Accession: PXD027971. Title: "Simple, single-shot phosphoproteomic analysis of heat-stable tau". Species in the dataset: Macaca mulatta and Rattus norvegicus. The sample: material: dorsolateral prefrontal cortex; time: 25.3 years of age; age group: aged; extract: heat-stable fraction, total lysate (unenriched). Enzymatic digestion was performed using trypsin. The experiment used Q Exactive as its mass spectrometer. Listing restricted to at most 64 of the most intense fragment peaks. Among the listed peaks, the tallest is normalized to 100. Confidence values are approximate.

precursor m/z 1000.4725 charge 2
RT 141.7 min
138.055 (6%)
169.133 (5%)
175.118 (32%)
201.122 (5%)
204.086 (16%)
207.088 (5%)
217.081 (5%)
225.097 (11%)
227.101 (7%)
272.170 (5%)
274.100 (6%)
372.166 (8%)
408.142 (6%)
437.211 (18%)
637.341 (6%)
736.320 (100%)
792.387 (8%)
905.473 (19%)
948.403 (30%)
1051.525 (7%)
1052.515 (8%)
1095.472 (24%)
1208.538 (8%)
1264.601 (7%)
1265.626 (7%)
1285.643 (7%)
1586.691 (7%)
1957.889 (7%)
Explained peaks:
y1 +R	175.118
y3 +FD	437.211
y6 +PSD	736.320
y8 +PD	948.403
y9 +F	1095.472
y10 +I	1208.538
y13 +SYQ	1586.691
b7	792.387
b8 +I	905.473
b9 +F	1052.515
b11 +PD	1264.601
b2-NH3	227.101
LS internal	201.122
Sequence: KDGLSYQIFPDPSDFDR
Conf.: probable, 90%
Mods: none
Molecular formula: C90H130N22O30
Precursor error: -0.9 ppm
Backbone bonds with an ion: 7 of 16
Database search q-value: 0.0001
Measured neutral mass: 1998.930 Da
Order not shown by the fragments: K1-L4, S5-Q7, P10-D11, P12-D14, F15-D16